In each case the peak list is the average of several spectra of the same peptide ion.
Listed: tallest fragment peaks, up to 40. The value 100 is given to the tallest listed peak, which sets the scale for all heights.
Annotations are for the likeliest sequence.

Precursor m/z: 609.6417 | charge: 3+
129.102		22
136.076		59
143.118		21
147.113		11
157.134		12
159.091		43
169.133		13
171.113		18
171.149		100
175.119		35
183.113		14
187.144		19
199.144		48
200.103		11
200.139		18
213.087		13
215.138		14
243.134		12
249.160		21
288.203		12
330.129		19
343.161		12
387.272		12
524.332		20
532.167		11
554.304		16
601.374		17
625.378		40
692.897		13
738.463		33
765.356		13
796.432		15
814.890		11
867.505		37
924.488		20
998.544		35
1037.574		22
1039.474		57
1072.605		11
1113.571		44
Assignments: 175.12 = y1 +R, 288.20 = y2 +I, 387.27 = y3 +V, 524.33 = y4 +H, 625.38 = y5 +T, 738.46 = y6 +I, 867.51 = y7 +E, 998.54 = y8 +M, 1113.57 = y9 +D, 765.36 = y12++ +DDW, 814.89 = y13++ +V, 199.14 = b2 +VV, 171.15 = a2, 187.14 = internal-IT-CO, 215.14 = internal-IT, 243.13 = internal-EI, 330.13 = internal-VDD, 532.17 = internal-DDWD, 159.09 = immonium W
Proposed peptide: VVVDDWDMEITHVIR 0.99
Mods: none
Formula: C81H127N21O25S
Intensity explained: 57%
Protein: Glutamate--tRNA ligase (gltX, P04805)
Residues: 185-199
Protein's organism: Escherichia coli

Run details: The biological material was derived from Escherichia coli. Precursors were fragmented using HCD.